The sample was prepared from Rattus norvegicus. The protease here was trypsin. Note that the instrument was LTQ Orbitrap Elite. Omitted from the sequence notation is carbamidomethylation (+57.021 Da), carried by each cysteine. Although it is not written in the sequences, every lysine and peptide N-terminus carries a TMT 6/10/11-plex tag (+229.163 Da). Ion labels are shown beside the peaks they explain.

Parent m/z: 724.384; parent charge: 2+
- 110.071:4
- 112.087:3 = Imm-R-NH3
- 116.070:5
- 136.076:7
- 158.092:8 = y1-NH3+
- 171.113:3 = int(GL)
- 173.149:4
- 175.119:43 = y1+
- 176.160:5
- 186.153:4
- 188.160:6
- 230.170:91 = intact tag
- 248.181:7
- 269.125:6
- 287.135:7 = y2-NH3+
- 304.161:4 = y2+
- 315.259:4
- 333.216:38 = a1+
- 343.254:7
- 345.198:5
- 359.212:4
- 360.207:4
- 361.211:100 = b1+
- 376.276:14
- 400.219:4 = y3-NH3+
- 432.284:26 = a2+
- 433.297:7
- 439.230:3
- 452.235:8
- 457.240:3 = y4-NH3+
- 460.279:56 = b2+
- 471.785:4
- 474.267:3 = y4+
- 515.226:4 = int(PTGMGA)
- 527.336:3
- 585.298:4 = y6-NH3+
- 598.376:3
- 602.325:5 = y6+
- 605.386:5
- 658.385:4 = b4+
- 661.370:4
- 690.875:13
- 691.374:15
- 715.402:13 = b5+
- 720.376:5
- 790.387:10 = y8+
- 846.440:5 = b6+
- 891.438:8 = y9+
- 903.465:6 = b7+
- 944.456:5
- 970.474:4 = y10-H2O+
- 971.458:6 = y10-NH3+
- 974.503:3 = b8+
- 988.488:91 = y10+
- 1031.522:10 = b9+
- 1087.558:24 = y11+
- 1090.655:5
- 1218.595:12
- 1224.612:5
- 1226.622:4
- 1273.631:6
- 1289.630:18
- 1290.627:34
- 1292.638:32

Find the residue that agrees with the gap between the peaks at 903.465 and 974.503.
That is a gap of 71.038, so it matches alanine (A) (residue mass 71.037).

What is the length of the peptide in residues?
Residues: 12.

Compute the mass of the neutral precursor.
Using (m/z − 1.00728) × 2, the mass is 1446.753 Da.

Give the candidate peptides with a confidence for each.
MVPTGMGAGLER, secure

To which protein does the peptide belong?
Heterogeneous nuclear ribonucleoprotein M (Hnrnpm, Q62826), residues 492 to 503.

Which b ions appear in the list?
b1, b2, b4, b5, b6, b7, b8 and b9.

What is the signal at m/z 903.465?
The ion b7+ gives the peak at m/z 903.465; it corresponds to the first 7 residues (MVPTGMG), charge 1+.

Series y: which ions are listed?
y1, y2, y4, y6, y8, y9, y10 and y11.